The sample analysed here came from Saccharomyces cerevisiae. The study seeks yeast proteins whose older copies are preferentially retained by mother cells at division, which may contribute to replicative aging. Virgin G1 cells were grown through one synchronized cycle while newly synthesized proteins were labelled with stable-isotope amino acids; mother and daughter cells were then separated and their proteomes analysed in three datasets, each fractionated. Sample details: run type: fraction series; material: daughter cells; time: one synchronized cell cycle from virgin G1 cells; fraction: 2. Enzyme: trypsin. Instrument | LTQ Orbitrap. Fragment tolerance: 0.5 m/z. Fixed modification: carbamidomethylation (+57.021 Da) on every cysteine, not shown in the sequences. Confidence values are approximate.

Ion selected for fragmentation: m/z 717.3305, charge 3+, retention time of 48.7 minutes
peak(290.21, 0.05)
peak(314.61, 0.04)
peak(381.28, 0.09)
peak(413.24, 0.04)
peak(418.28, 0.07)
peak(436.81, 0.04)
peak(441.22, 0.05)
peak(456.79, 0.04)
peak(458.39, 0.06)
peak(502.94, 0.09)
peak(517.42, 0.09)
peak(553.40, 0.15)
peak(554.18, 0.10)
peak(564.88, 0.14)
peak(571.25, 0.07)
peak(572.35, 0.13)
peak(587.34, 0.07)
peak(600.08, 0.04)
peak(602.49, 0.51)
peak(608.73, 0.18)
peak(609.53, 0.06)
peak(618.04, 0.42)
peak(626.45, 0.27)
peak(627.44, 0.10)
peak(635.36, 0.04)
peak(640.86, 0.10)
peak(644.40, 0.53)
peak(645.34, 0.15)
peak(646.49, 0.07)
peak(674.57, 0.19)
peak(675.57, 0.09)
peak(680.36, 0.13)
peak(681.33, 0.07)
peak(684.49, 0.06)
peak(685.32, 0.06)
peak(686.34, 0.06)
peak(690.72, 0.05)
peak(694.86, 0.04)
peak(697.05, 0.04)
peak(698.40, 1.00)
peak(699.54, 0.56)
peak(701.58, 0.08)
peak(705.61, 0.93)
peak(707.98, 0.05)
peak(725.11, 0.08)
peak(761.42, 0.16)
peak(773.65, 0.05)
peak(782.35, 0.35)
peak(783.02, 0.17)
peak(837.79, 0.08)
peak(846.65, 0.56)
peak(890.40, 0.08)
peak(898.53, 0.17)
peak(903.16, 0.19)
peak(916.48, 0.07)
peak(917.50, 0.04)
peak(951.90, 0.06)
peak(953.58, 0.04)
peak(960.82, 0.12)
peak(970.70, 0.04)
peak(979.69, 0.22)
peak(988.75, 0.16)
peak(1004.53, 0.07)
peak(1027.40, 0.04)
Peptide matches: {"ETDIKDVDETNEDEVKDR": "almost certain"}
Chemical formula: C86H140N24O40
Precursor error: +1.8 ppm
Explained intensity: 43%
Protein match: Superkiller protein 3 (SKI3, P17883)
Measured neutral mass: 2148.970 Da
Order not fixed by the main ion series: E1-T2, V7-D8, D13-E14
Ions assigned: [(846.65, "y14++"), (602.49, "y15+++"), (618.04, "y10++"), (782.35, "y13++"), (979.69, "b17-H2O++"), (903.16, "y15++"), (608.73, "y10-H2O++"), (898.53, "b8-H2O+"), (761.42, "y6+"), (988.75, "b17++"), (553.40, "y9++"), (564.88, "b10-H2O++ or y14+++"), (960.82, "y16++"), (640.86, "y16+++"), (517.42, "y4+"), (502.94, "y8++"), (381.28, "y6++"), (890.40, "y7+"), (725.11, "y12++"), (418.28, "y3+"), (587.34, "b5+"), (1004.53, "y8+"), (916.48, "b8+"), (441.22, "b4-H2O+"), (290.21, "y2+"), (917.50, "b8+ 13C")]